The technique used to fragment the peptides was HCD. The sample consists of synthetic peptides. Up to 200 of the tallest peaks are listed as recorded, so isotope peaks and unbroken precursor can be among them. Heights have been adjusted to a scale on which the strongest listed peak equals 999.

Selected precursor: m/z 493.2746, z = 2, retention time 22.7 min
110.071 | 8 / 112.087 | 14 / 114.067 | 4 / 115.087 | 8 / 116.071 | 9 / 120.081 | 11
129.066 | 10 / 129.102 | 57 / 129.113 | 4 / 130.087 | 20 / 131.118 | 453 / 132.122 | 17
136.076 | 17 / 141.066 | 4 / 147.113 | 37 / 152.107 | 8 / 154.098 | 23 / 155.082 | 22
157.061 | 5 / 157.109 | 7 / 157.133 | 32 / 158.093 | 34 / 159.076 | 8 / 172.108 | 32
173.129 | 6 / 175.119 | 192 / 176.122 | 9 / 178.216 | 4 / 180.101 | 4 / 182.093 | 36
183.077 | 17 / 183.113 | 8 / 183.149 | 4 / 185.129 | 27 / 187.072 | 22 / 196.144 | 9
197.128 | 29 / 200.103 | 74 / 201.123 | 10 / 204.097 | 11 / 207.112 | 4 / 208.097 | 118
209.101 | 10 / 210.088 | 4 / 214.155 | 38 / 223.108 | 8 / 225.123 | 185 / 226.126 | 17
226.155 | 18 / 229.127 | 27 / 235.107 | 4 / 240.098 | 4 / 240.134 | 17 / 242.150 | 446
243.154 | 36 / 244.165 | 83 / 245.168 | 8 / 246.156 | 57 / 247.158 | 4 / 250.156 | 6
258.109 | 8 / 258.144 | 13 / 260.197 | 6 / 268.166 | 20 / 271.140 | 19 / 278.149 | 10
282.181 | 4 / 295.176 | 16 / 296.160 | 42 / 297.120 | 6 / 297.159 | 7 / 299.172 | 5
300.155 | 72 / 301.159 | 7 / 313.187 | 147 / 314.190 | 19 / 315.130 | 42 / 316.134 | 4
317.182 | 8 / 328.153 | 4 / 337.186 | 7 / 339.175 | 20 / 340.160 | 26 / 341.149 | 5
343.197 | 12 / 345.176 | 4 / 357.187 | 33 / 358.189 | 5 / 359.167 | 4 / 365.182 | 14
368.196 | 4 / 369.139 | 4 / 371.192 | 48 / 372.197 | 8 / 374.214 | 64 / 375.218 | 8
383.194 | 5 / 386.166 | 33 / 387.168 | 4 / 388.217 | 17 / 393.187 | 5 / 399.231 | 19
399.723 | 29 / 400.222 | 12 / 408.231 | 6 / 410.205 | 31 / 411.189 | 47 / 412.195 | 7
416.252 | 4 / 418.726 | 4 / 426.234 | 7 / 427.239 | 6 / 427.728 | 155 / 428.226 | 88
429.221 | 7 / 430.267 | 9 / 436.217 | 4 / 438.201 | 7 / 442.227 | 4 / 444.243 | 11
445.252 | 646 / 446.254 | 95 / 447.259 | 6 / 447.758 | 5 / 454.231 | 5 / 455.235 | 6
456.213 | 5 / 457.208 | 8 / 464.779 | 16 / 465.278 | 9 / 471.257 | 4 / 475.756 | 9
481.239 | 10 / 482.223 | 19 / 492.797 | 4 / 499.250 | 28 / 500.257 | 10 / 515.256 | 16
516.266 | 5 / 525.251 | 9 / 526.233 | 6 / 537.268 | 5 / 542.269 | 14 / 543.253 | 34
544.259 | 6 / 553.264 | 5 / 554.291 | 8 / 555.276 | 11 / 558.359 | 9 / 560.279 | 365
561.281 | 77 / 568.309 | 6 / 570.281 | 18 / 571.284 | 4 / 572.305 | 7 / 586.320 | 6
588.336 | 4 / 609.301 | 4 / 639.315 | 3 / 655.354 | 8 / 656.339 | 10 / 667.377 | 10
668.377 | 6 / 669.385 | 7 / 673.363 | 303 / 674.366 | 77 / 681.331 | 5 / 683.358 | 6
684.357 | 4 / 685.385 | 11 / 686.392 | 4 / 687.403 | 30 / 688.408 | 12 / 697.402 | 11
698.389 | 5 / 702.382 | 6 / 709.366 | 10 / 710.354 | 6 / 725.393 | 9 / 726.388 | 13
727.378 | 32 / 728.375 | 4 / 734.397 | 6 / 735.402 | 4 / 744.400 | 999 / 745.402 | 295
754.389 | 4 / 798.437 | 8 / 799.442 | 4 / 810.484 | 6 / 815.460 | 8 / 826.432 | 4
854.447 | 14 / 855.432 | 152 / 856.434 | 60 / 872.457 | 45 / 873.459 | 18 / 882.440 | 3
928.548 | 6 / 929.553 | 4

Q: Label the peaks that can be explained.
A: y1 +R = 175.12; y2 +A = 246.16; y3 +Q = 374.21; y4 +A = 445.25; y5 +D = 560.28; y6 +L = 673.36; y6^2 = 337.19; y7 +A = 744.40; y8 +Q = 872.46; b2 +LQ = 242.15; b3 +A = 313.19; y1-18 = 157.11; y1-17 = 158.09; y2-17 = 229.13; y3-17 = 357.19; y4-18 = 427.24; y5-18 = 542.27; y5-17 = 543.25; y6-18 = 655.35; y6-17 = 656.34; y7-18 = 726.39; y7-17 = 727.38; y8-18 = 854.45; y8-17 = 855.43; y8-18^2 = 427.73; b2-17 = 225.12; b3-18 = 295.18; b3-17 = 296.16; a2 = 214.16; int AL-28 = 157.13; int DA-28 = 159.08; int QA-28 = 172.11; int AL = 185.13; int DA = 187.07; int QA = 200.10; int AQA = 271.14; int ALD = 300.16; int DAQ = 315.13; int ALDA = 371.19; int DAQA = 386.17; imm. R-17 = 112.09; imm. R = 129.11; y1 M+1 = 176.12; b2-17 M+1 = 226.13; b2 M+1 = 243.15; y2 M+1 = 247.16; int ALD M+1 = 301.16; b3 M+1 = 314.19; int DAQ M+1 = 316.13; y3-17 M+1 = 358.19; int ALDA M+1 = 372.20; y3 M+1 = 375.22; int DAQA M+1 = 387.17; y8-18^2 M+1 = 428.23; y4 M+1 = 446.25; y4 M+2 = 447.26; y5-17 M+1 = 544.26; y5 M+1 = 561.28; y6 M+1 = 674.37; y7-17 M+1 = 728.38; y7 M+1 = 745.40; y8-17 M+1 = 856.43; y8 M+1 = 873.46

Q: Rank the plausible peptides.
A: {"LQALDAQAR": "99%"}

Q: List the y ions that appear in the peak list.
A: y1, y2, y3, y4, y5, y6, y7 and y8.